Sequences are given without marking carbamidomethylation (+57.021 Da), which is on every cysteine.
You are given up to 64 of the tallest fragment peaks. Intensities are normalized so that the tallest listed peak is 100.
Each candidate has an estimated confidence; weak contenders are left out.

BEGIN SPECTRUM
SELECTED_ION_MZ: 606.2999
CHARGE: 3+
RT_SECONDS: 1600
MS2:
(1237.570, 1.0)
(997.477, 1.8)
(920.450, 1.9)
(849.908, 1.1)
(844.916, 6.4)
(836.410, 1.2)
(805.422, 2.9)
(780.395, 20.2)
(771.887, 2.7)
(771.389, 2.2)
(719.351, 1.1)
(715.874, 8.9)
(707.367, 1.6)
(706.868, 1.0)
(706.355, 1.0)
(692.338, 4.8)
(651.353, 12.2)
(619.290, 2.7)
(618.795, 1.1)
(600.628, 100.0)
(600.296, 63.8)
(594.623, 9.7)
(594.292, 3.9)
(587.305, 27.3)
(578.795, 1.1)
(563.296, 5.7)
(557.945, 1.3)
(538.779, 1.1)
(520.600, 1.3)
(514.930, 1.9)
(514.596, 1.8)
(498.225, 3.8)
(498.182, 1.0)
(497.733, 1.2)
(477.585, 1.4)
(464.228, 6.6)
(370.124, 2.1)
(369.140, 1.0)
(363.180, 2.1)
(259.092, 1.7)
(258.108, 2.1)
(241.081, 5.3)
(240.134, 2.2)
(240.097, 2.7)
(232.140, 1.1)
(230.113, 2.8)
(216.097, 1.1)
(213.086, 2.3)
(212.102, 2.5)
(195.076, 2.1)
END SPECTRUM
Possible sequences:
- QEEEKPRDIEVTMGR (firm)
Calculated mass: 1815.8785 Da | Precursor error: -0.4 ppm | Matched intensity: 90% | From protein: Mmc1 C-terminal domain-containing protein (CTHT_0065250, G0SG69) | Residues the ladder does not order: G14-R15
Explained peaks: [(230.113, "a2"), (232.140, "y2"), (240.097, "b2-H2O"), (241.081, "b2-NH3"), (258.108, "b2"), (259.092, "int EE"), (363.180, "y3"), (369.140, "b3-H2O"), (370.124, "b3-NH3"), (464.228, "y4"), (477.585, "y12^3"), (497.733, "b8-H2O^2"), (498.182, "b4-H2O"), (498.225, "b8-NH3^2"), (520.600, "y13^3"), (538.779, "y9^2"), (563.296, "y5"), (578.795, "y10-NH3^2"), (587.305, "y10^2"), (600.296, "precursor-H2O^3"), (600.628, "precursor-NH3^3"), (618.795, "b10-H2O^2"), (619.290, "b10-NH3^2"), (651.353, "y11^2"), (692.338, "y6"), (706.868, "y12-H2O^2"), (707.367, "y12-NH3^2"), (715.874, "y12^2"), (719.351, "b12-NH3^2"), (771.389, "y13-H2O^2"), (771.887, "y13-NH3^2"), (780.395, "y13^2"), (805.422, "y7"), (836.410, "y14-NH3^2"), (844.916, "y14^2"), (920.450, "y8"), (1237.570, "b10-NH3")]

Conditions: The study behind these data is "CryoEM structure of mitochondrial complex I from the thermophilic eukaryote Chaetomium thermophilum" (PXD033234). Species: Thermochaetoides thermophila. Conditions of this sample: material: purified mitochondrial complex I. The proteins had been digested by trypsin. Setup: Orbitrap Fusion Lumos, HCD.